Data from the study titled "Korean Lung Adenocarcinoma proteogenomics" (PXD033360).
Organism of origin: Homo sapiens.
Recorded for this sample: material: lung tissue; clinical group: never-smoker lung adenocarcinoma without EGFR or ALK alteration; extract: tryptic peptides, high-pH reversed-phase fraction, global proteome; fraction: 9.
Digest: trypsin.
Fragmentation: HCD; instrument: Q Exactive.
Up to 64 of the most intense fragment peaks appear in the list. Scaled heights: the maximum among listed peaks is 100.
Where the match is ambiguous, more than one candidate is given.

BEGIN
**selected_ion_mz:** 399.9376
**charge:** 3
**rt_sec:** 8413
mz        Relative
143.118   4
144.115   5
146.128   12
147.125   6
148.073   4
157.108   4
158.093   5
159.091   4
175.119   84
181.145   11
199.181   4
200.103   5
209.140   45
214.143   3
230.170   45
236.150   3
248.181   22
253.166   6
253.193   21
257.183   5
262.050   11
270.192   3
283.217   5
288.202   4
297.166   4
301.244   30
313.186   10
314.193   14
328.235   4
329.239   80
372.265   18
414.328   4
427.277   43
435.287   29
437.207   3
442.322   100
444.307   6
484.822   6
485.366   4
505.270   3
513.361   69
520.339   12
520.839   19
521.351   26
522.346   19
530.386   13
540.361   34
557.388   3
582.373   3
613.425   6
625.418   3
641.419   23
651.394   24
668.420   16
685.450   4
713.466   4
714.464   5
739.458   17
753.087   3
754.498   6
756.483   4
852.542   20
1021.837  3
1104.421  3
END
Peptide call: (+229.16)-VLAQLLRR
P(correct): 99%
PTMs: a TMT 6/10/11-plex tag on the N-terminus; Formula: C51[13C]4H101N16[15N]O12; Theoretical neutral mass: 1196.7920 Da; Mass error: -0.9 ppm; Explained intensity: 66%; Protein match: Complement component C1q receptor (CD93, Q9NPY3); Taxon: Homo sapiens; Order taken from the database: L6-R7
What each peak is:
442.322  b2
175.119  y1
329.239  b1
513.361  b3
230.170  intact tag
427.277  y3-NH3
540.361  y4-NH3
301.244  a1
435.287  y7 2+
641.419  b4
852.542  y7-NH3
739.458  y6-NH3
668.420  y5-NH3
314.193  y2-NH3
313.186  LAQ internal
613.425  a4
754.498  b5
444.307  y3
158.093  y1-NH3
200.103  AQ internal
414.328  a2
157.108  y1-H2O
485.366  a3
685.450  y5
756.483  y6
557.388  y4
214.143  y3-NH3 2+
270.192  LR internal